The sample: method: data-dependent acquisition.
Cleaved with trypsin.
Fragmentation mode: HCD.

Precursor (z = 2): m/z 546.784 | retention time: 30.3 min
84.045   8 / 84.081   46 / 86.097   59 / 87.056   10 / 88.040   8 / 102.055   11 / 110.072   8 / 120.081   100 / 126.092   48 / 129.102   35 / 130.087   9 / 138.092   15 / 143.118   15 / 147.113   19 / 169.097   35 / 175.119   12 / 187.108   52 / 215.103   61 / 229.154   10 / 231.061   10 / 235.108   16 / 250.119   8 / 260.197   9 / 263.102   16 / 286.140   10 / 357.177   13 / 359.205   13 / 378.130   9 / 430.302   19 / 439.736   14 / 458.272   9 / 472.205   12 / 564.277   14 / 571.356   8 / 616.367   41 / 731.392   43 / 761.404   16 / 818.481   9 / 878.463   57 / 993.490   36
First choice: VDFDADK(ac)LK (very likely, 90%)
Mods: acetylation on K7
Theoretical neutral mass: 1091.5499 Da
Explained intensity: 79%
Neutral mass: 1091.553 Da
Order taken from the database: A5-D6
Interpreted peaks: 84.081 -> imm(K-17), 86.097 -> imm(L/I), 88.040 -> imm(D), 120.081 -> imm(F), 126.092 -> imm(K(ac)-17), 129.102 -> y1-18, 130.087 -> y1-17, 143.118 -> imm(K(ac)), 147.113 -> y1, 187.108 -> a2, 215.103 -> b2, 235.108 -> int(DF-28), 260.197 -> y2, 263.102 -> int(DF), 286.140 -> int(DK(ac)), 357.177 -> int(ADK(ac)), 378.130 -> int(DFD), 430.302 -> y3, 439.736 -> y7^2, 472.205 -> int(DADK(ac)), 616.367 -> y5, 731.392 -> y6, 878.463 -> y7, 993.490 -> y8